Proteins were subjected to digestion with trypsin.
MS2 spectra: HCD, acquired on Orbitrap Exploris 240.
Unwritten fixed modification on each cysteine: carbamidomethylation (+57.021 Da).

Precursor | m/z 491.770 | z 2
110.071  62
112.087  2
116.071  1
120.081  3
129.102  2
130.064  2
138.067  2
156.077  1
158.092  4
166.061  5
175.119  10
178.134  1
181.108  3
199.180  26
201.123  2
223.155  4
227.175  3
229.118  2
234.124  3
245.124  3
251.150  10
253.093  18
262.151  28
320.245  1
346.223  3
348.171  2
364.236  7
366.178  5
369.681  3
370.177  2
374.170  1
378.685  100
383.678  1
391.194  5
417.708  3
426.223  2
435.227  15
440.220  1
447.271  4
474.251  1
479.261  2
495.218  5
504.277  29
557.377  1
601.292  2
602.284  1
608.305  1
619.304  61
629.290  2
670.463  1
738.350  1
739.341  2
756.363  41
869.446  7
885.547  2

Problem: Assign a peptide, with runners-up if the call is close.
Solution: ILHDLESR (confidence 99%)

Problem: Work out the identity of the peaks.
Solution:
  110.071 imm(H)
  112.087 imm(R-NH3)
  158.092 y1-NH3
  175.119 y1
  199.180 a2
  201.123 int(DL-CO)
  223.155 int(LH-CO)
  227.175 b2
  229.118 int(DL)
  245.124 y2-NH3
  251.150 int(LH)
  253.093 int(HD)
  262.151 y2
  346.223 b3-H2O
  364.236 b3
  366.178 int(LHD)
  369.681 y6-H2O^2
  374.170 y3-NH3
  378.685 y6^2
  391.194 y3
  426.223 y7-H2O^2
  435.227 y7^2
  479.261 b4
  495.218 int(HDLE)
  504.277 y4
  601.292 y5-H2O
  602.284 y5-NH3
  619.304 y5
  738.350 y6-H2O
  739.341 y6-NH3
  756.363 y6
  869.446 y7

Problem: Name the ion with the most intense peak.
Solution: m/z 378.685 = y6^2; the last 6 residues (HDLESR), charge 2+.

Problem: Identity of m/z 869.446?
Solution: The signal at m/z 869.446 corresponds to y7, namely the last 7 residues (LHDLESR), charge 1+.